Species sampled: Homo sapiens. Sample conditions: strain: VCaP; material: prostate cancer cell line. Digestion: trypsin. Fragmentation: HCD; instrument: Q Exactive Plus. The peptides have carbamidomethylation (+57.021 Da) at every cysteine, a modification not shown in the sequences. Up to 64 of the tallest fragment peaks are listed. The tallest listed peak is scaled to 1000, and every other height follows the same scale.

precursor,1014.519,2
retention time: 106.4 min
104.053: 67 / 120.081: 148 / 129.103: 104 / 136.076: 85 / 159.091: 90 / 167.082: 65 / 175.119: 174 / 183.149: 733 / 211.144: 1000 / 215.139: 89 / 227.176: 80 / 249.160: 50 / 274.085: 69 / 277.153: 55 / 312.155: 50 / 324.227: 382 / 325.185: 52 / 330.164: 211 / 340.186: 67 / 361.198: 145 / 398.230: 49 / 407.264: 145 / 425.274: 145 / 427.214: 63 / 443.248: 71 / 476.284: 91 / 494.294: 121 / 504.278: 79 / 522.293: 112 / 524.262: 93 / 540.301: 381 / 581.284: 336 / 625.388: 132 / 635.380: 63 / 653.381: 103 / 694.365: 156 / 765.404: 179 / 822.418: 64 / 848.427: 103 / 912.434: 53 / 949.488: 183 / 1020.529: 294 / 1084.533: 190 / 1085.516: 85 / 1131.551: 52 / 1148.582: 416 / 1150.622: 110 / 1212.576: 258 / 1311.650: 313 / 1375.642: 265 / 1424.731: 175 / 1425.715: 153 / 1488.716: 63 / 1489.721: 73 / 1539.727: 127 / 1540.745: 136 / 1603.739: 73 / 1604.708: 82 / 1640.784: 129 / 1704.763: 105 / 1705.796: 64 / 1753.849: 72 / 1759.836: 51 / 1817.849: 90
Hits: {"PLLTDLYQATM[Oxidation]ALGYWR": "firm"}
Formula: C94H142N22O26S; Calculated monoisotopic mass: 2027.0186 Da; Cleavages seen: 14 of 16; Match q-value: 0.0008; Protein: Nicotinate phosphoribosyltransferase (NAPRT, Q6XQN6); Precursor neutral mass: 2027.023 Da; Stretches of unproven order: P1-L2, A9-T10
Matched peaks:
175.119  y1
361.198  y2
524.262  y3
581.284  y4
694.365  y5
765.404  y6
912.434  y7
1084.533  y9
1212.576  y10
1375.642  y11
1488.716  y12
1603.739  y13
211.144  b2
324.227  b3
425.274  b4
540.301  b5
653.381  b6
949.488  y8-CH4SO
1020.529  y9-CH4SO
1148.582  y10-CH4SO
1311.650  y11-CH4SO
1424.731  y12-CH4SO
407.264  b4-H2O
522.293  b5-H2O
635.380  b6-H2O
183.149  a2
625.388  a6
215.139  LT internal
227.176  LL internal
249.160  LY-CO internal
277.153  LY internal
312.155  LTD-H2O internal
330.164  LTD internal
443.248  LLTD internal
104.053  Imm-M
136.076  Imm-Y
159.091  Imm-W
1489.721  y12 iso1